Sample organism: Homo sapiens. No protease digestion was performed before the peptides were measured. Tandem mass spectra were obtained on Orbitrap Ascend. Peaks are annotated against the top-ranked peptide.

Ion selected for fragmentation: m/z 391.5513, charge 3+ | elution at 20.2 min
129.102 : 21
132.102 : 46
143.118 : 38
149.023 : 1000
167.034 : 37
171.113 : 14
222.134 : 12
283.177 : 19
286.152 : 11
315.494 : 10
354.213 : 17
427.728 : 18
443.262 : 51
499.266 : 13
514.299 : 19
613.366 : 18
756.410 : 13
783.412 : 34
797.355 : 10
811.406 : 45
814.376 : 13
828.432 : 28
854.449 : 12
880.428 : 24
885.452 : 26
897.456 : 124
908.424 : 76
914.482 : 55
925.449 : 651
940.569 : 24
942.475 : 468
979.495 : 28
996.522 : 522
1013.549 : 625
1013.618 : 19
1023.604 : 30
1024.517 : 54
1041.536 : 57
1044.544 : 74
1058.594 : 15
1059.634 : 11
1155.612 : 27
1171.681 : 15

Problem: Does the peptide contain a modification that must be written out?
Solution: The answer is no.

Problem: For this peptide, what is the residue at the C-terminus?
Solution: Leucine or isoleucine (L/I)

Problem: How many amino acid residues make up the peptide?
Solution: It contains 9 residues.

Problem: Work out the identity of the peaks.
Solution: b7-NH3 (925.45), a8 (1013.55), b7 (942.48), y8 (1044.54), b8 (1041.54), a7 (914.48), b8-NH3 (1024.52), y1 (132.10), b6-NH3 (811.41), b6 (828.43), internal-RENV (499.27)

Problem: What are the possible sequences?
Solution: KERERENVL 98%

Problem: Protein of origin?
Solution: Ensconsin (MAP7, Q14244), residues 296 to 304.

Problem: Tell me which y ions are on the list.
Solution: y1 and y8.